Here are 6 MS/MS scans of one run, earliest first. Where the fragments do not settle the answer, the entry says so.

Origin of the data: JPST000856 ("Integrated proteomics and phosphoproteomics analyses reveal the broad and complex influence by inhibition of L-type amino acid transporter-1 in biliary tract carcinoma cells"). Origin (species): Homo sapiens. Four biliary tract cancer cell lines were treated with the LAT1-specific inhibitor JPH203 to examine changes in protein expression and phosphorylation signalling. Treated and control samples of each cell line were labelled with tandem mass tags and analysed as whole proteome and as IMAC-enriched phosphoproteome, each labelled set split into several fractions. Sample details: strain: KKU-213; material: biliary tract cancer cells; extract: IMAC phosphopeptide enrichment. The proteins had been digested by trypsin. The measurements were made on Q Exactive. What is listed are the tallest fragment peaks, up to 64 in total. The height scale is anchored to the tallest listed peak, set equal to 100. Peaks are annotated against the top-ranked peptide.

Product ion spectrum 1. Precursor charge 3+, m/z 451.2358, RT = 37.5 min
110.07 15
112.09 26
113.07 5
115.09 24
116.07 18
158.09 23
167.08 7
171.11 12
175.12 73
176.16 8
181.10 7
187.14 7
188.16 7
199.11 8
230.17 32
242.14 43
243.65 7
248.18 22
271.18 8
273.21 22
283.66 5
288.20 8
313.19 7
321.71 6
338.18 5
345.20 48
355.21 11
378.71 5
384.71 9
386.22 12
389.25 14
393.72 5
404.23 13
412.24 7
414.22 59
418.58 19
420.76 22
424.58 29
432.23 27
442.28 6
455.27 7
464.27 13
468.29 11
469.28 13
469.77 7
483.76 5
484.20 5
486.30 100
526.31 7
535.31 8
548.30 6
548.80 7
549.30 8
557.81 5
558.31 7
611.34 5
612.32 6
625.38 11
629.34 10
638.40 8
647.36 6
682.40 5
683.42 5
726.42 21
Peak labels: y1 +R at 175.12, y2 +L at 288.20, y3 +T at 389.25, y4 +P at 486.30, y4++ at 243.65, y5++ +R at 321.71, y7++ +PT at 420.76, b1 +(+229.16)-D at 345.20, y1-NH3 at 158.09, y2-NH3 at 271.18, y4-H2O at 468.29, y4-NH3 at 469.28, y5-NH3 at 625.38, y5-NH3++ at 313.19, y6-NH3 at 726.42, y7-NH3++ at 412.24, y8-H3PO4++ at 455.27, b2-H3PO4 at 414.22, b4-H3PO4 at 612.32, b5-H3PO4++ at 384.71, b7-H3PO4++ at 483.76, a2 at 484.20, precursor-H3PO4+++ at 418.58, internal-PT-CO at 171.11, internal-PT-H2O at 181.10, internal-PT at 199.11, internal-PTR at 355.21, imm(R-NH3) at 112.09, tag ion at 230.17
First choice: (+229.16)-DS(+79.97)PTRPTLR
Conf.: 0.95
Alternatives: none
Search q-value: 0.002; Organism: Homo sapiens; Measured neutral mass: 1350.686 Da; Termini: one end was not made by the enzyme

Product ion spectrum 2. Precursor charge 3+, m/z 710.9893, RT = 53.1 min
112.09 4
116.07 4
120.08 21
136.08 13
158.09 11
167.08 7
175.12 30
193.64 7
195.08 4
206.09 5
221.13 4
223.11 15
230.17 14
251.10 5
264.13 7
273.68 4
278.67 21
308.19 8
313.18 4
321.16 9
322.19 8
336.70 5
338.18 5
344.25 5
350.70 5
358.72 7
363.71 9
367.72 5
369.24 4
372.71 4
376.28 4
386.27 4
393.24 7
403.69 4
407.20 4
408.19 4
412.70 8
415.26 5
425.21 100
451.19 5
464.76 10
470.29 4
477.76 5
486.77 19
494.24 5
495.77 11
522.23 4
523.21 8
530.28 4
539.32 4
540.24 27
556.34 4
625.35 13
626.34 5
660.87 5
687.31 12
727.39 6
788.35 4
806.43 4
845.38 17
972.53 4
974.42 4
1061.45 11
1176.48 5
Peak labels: y1 +R at 175.12, y2 +Y at 338.18, y3 +S at 425.21, b1 +(+229.16)-R at 386.27, b1++ at 193.64, y1-NH3 at 158.09, y2-NH3 at 321.16, y3-H2O at 407.20, y3-NH3 at 408.19, y4-NH3 at 522.23, b2-NH3 at 470.29, b3-H3PO4 at 556.34, b3-H3PO4++ at 278.67, b4-H3PO4++ at 322.19, b5-H3PO4++ at 372.71, b5-H2O++ at 412.70, b7-H3PO4 at 972.53, b7-H3PO4++ at 486.77, b8-H3PO4++ at 530.28, internal-SY-CO at 223.11, internal-SY at 251.10, imm(R-NH3) at 112.09, imm(F) at 120.08, imm(Y) at 136.08
First choice: (+229.16)-RTS(+79.97)STLDSEGTFNSYR picked at isotope +1
Conf.: 0.55
Alternatives: (+229.16)-RTSSTLDSEGT(+79.97)FN(+0.98)SYR (0.05); (+229.16)-RT(+79.97)SSTLDSEGTFNSYR picked at isotope +1 (0.05); other (0.35)
Measured neutral mass: 2129.946 Da (M+1 peak)

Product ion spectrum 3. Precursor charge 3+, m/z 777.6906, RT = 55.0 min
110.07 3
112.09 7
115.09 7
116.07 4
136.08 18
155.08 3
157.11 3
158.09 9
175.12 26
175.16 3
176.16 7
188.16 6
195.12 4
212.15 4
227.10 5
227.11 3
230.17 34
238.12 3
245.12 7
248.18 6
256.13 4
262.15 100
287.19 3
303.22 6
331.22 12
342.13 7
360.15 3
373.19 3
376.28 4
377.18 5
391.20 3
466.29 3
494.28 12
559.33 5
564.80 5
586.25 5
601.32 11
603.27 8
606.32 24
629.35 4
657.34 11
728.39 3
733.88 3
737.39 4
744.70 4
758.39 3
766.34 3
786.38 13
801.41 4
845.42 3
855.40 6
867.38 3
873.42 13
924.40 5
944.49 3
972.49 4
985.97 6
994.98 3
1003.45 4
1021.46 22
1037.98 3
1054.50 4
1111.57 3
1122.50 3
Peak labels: y1 +R at 175.12, y2 +S at 262.15, y3 +D at 377.18, y5 +PE at 603.27, y6 +Y at 766.34, y7 +T at 867.38, y8 +G at 924.40, y9 +P at 1021.46, b1 +(+229.16)-T at 331.22, b2 +Y at 494.28, b3 +Y at 657.34, b4 +E at 786.38, b5 +S at 873.42, b6 +V at 972.49, b7++ +R at 564.80, y1-H2O at 157.11, y1-NH3 at 158.09, y2-NH3 at 245.12, y3-NH3 at 360.15, y5-NH3 at 586.25, y9-H2O at 1003.45, b5-H2O at 855.40, b7-NH3 at 1111.57, b8-H3PO4++ at 606.32, b11-H3PO4++ at 733.88, b15-H3PO4++ at 985.97, a1 at 303.22, a2 at 466.29, a3 at 629.35, a4 at 758.39, a5 at 845.42, a6 at 944.49, precursor-H3PO4+++ at 744.70, internal-PG at 155.08, internal-PE at 227.10, internal-PGT-H2O at 238.12, internal-PGT at 256.13, internal-PED at 342.13, imm(R-NH3) at 112.09, imm(Y) at 136.08, tag ion at 230.17
First choice: (+229.16)-TYYESVRT(+79.97)PGTYPEDSR picked at isotope +1
Conf.: 0.99
Alternatives: none
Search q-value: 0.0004; Organism: Homo sapiens; Measured neutral mass: 2330.050 Da (M+1 peak)

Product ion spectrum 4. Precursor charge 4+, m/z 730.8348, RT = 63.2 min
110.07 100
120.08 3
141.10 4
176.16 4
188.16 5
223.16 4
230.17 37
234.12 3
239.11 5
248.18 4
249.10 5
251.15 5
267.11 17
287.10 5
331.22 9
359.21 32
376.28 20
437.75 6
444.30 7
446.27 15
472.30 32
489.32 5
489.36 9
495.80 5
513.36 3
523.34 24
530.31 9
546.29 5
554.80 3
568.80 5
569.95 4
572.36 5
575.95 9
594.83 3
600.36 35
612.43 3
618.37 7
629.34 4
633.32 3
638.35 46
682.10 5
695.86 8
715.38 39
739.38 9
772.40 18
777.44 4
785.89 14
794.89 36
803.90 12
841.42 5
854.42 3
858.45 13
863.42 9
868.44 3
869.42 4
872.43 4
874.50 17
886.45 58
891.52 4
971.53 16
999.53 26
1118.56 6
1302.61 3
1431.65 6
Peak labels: y1 +K(+229.16) at 376.28, y2 +F at 523.34, y5 +PRD at 891.52, y5++ at 446.27, y6++ +V at 495.80, b1 +(+229.16)-E at 359.21, b2 +I at 472.30, b3 +Q at 600.36, b4 +N(+0.98) at 715.38, b5 +G at 772.40, b6 +N at 886.45, b7 +L at 999.53, b8++ +H at 568.80, b9++ +E at 633.32, y4-NH3 at 777.44, y5-NH3 at 874.50, y5-NH3++ at 437.75, y7-H2O++ at 530.31, y8-H2O++ at 594.83, y9-H3PO4++ at 638.35, y10-H3PO4++ at 695.86, b6-H2O at 868.44, b6-NH3 at 869.42, a1 at 331.22, a2 at 444.30, a3 at 572.36, a6 at 858.45, a7 at 971.53, internal-LH-CO at 223.16, internal-HE-CO at 239.11, internal-HE-H2O at 249.10, internal-LH at 251.15, internal-HE at 267.11, internal-N(+0.98)GN at 287.10, imm(H) at 110.07, imm(F) at 120.08, tag ion at 230.17
First choice: (+229.16)-EIQN(+0.98)GNLHES(+79.97)DS(+79.97)ESVPRDFK(+229.16)
Conf.: 0.90
Alternatives: none
Organism: Homo sapiens; Measured neutral mass: 2919.310 Da

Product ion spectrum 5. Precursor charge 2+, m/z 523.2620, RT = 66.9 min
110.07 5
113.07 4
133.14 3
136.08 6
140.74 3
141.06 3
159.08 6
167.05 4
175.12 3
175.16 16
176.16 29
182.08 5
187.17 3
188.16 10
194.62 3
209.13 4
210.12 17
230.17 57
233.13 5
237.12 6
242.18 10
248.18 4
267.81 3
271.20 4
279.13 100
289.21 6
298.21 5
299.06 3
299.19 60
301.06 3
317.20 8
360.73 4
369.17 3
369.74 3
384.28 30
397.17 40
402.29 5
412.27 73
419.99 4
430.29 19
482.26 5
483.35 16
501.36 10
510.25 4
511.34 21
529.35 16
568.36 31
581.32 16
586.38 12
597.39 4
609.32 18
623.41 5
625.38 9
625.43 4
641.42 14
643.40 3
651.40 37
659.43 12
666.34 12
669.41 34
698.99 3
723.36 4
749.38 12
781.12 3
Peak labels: y1 +Y at 182.08, y2 +P at 279.13, b1 +(+229.16)-S(+79.97) at 397.17, b2 +L at 510.25, b3 +V at 609.32, b4 +G at 666.34, b2-H3PO4 at 412.27, b3-H3PO4 at 511.34, b4-H3PO4 at 568.36, b5-H3PO4 at 669.41, b5-H2O at 749.38, a1 at 369.17, a2 at 482.26, a3 at 581.32, internal-GT-H2O at 141.06, internal-GT at 159.08, imm(Y) at 136.08, tag ion at 230.17
First choice: (+229.16)-S(+79.97)LVGTPY
Conf.: 0.99
Alternatives: none
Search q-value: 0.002; Measured neutral mass: 1044.509 Da; Termini: one end was not made by the enzyme

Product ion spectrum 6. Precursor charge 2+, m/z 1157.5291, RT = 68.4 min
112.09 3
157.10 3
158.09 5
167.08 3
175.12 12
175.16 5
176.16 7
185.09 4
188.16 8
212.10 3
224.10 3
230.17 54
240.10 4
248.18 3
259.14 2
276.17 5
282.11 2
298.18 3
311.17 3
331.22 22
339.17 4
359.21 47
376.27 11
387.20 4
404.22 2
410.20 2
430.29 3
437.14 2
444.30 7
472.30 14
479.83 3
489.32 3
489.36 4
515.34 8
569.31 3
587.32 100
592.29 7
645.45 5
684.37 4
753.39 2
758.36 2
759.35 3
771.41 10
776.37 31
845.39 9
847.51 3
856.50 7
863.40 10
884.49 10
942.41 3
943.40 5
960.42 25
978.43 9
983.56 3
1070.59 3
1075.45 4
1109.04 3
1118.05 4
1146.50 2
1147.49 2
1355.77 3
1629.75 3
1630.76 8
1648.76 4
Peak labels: y1 +R at 175.12, y2 +T at 276.17, y3 +Q at 404.22, y5 +GM at 592.29, y7 +PS at 776.37, y8 +S at 863.40, y9 +D at 978.43, b1 +(+229.16)-E at 359.21, b2 +L at 472.30, b3 +D at 587.32, b4 +P at 684.37, b5 +S at 771.41, b6 +L at 884.49, b7 +V at 983.56, y1-NH3 at 158.09, y2-NH3 at 259.14, y3-NH3 at 387.20, y7-H2O at 758.36, y7-NH3 at 759.35, y8-H2O at 845.39, y9-H2O at 960.42, y10-H2O at 1075.45, y16-H3PO4 at 1629.75, b3-H2O at 569.31, b5-H2O at 753.39, a1 at 331.22, a2 at 444.30, a6 at 856.50, internal-PS-CO at 157.10, internal-PS-H2O at 167.08, internal-PS at 185.09, internal-PSL at 298.18, imm(R-NH3) at 112.09, tag ion at 230.17
First choice: (+229.16)-ELDPSLVS(+79.97)AN(+0.98)DSPSGMQTR
Conf.: 0.50
Alternatives: (+229.16)-ELDPSLVS(+79.97)ANDSPSGMQTR picked at isotope +1 (0.30); (+229.16)-ELDPSLVSANDS(+79.97)PSGMQTR picked at isotope +1 (0.10)
Organism: Homo sapiens; Measured neutral mass: 2313.044 Da